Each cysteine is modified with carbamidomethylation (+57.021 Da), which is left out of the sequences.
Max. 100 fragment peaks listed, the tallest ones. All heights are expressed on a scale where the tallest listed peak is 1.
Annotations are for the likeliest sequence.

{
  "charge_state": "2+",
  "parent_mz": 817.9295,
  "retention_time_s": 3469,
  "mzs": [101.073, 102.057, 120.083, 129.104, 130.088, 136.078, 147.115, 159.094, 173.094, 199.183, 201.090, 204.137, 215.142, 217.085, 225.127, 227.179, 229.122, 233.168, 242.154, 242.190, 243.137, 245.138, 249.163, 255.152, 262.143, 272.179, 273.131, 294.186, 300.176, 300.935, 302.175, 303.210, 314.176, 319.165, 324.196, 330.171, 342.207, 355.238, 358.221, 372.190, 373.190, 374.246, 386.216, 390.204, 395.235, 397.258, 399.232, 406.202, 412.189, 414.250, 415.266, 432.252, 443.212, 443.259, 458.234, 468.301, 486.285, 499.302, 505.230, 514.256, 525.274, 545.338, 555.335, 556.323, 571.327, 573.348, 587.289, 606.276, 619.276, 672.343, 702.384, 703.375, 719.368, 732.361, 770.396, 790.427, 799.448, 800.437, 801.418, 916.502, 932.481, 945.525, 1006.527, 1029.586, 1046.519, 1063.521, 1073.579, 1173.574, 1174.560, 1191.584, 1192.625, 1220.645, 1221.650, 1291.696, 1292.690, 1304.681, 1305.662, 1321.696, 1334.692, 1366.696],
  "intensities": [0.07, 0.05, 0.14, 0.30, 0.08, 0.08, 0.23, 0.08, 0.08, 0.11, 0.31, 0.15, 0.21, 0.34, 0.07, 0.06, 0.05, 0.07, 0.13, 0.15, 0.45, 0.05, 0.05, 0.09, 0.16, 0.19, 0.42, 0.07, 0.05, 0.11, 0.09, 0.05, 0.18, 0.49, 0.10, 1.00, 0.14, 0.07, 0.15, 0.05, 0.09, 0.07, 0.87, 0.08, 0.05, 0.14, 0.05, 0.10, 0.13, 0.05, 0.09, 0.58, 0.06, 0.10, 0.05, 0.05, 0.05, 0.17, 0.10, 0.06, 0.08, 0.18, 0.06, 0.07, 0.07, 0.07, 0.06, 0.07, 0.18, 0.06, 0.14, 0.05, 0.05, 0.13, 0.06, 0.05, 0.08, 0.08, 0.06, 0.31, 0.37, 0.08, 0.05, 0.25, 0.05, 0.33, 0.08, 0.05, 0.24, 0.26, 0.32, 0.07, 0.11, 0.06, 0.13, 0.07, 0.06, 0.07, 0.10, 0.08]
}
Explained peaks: {"147.115": "y1", "397.258": "y3", "468.301": "y4", "555.335": "y5", "916.502": "y8", "1029.586": "y9", "1321.696": "y11", "201.090": "b2", "314.176": "b3", "443.212": "b4", "606.276": "b5", "719.368": "b6", "129.104": "y1-18", "130.088": "y1-17", "242.190": "y2-18", "1304.681": "y11-17", "800.437": "b7-18", "173.094": "a2", "102.057": "Imm-E", "120.083": "Imm-F", "136.078": "Imm-Y"}
Proposed peptide: AELEYLVDFSAHLK - 0.90
Mods: none
Monoisotopic mass: 1633.8352 Da
Precursor mass error: +5.7 ppm
Intensity explained: 20%
Bond coverage: 9 of 13
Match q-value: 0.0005
Protein match: Ornithine carbamoyltransferase (argF, A0AAW8R9Z6)
Location: 20-33
Likely co-fragmented peptide: TDLIQMISLNDQDK/2 at m/z 817.42, with b2 217.085, y2 262.143, b3 330.171, y3 390.204, b4 443.259, y4 505.230, y5 619.276, y6 732.361, y8 932.481, y9 1063.521, y10 1191.584

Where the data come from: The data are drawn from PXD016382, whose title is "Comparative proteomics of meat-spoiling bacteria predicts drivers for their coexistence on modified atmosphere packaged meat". The enzyme used for digestion was trypsin. These are HCD spectra acquired on Q Exactive HF-X.